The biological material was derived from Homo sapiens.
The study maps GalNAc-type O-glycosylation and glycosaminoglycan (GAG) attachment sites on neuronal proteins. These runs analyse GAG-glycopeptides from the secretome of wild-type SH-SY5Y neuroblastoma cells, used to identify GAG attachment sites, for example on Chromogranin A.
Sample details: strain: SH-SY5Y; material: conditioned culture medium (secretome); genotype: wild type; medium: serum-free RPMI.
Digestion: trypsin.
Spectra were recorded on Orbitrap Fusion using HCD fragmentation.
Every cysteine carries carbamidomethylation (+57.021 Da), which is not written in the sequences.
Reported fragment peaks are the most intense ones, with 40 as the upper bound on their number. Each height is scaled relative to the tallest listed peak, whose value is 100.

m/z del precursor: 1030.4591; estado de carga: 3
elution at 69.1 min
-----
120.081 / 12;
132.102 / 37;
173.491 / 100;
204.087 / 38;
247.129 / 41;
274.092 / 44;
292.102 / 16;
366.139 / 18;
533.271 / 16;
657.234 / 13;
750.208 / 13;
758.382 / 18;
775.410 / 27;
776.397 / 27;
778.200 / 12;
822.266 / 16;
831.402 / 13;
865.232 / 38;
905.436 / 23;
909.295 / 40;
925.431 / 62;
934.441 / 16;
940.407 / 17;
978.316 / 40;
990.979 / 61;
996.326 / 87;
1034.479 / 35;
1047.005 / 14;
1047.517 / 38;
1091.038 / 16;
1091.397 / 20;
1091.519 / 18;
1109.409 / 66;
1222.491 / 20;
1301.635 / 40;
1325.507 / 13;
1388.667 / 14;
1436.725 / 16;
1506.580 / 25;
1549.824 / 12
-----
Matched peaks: 132.102 [y(1)+], 247.129 [y(2)+], 822.266 [y(7)+], 909.295 [y(8)+], 996.326 [y(9)+], 1109.409 [y(10)+], 1222.491 [y(11)+], 533.271 [b(6)+], 776.397 [b(9)+], 905.436 [b(10)+], 1034.479 [b(11)+], 1301.635 [b(14)+], 1388.667 [b(15)+], 978.316 [y(9)-H2O+], 1091.397 [y(10)-H2O+], 758.382 [b(9)-H2O+], 120.081 [immonium F]
Shortlist: {"GTLGGFGSVEEGPLSTGSSFILSSDDDDDDI": "90%"}
PTMs: none | Calculated mass: 3088.3520 Da | Matched intensity: 46% | Backbone bonds with an ion: 13 of 30 | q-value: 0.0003 | Protein: 17S U2 SnRNP complex component HTATSF1 (HTATSF1, O43719) | Location: 725-755 | Organism: Homo sapiens | Precursor neutral mass: 3088.355 Da | Residues whose order the peaks leave open: G1-F6, G7-V9, G12-L14, T16-F20